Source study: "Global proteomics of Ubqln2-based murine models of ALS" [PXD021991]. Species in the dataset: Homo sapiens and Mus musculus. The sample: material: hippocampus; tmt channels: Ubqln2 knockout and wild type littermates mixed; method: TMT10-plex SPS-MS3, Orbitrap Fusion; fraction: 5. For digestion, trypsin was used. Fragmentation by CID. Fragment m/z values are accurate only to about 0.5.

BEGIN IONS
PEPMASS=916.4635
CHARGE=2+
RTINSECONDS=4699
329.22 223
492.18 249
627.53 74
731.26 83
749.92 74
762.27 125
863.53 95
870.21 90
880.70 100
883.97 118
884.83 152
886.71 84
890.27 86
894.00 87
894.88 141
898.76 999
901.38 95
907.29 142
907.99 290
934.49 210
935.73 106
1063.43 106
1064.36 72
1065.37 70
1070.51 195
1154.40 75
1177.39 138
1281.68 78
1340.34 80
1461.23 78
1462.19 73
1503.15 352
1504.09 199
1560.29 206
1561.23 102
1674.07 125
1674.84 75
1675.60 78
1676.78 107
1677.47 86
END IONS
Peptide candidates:
  (tmt)-VYYNEATGGNYVPR - 99%
PTMs: a TMT 6/10/11-plex tag on the N-terminus; Formula: C80[13C]4H123N20[15N]O25; Cleavages seen: 7 of 13; Protein's organism: Homo sapiens; Cleavage: one end was not made by the enzyme
Peak assignments:
b5 898.76
b2 492.18
b1 329.22
y9 934.49
b7 1070.51
precursor-H2O^2 907.29
y11 1177.39
y7 762.27
y10 1063.43
y8 863.53
y12 1340.34
b10-NH3 1281.68
a3 627.53
y10 isotope 1064.36